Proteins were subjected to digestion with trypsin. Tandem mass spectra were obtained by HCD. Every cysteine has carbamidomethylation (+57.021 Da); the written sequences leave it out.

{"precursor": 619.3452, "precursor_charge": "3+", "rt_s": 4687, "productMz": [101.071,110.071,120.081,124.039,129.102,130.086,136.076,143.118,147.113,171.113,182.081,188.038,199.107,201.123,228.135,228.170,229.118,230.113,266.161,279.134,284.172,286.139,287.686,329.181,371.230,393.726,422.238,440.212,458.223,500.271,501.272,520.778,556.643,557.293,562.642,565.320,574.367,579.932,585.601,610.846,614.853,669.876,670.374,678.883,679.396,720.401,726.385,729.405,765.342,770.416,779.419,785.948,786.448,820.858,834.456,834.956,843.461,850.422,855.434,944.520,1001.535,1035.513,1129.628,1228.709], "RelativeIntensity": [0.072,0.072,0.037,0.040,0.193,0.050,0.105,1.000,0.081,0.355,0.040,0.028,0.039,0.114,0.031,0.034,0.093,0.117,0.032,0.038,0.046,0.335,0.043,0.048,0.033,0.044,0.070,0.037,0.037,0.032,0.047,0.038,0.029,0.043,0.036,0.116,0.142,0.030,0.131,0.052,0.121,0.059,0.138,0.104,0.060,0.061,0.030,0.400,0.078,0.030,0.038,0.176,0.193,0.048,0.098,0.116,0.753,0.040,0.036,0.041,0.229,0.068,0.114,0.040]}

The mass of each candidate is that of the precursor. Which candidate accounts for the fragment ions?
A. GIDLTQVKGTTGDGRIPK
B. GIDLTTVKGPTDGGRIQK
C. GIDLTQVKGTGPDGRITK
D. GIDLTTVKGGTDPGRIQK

C (GIDLTQVKGTGPDGRITK).

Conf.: very high
Assigned peaks: 101.071 imm Q, 129.102 y1-H2O, 130.086 y1-NH3, 143.118 a2, 147.113 y1, 171.113 b2, 201.123 int ID-CO, 228.135 int QV, 228.170 int VK, 229.118 int ID, 230.113 int TQ, 286.139 b3, 287.686 y5^2, 329.181 int TQV, 393.726 y7^2, 422.238 y8^2, 458.223 int DLTQ, 500.271 b5, 501.272 y10^2, 562.642 y16^3, 565.320 y11^2, 574.367 y5, 614.853 y12^2, 669.876 y13-H2O^2, 670.374 y13-NH3^2, 678.883 y13^2, 720.401 y14-H2O^2, 729.405 y14^2, 785.948 y15^2, 786.448 y7, 834.456 y16-H2O^2, 834.956 y16-NH3^2, 843.461 y8, 944.520 y9, 1001.535 y10, 1129.628 y11, 1228.709 y12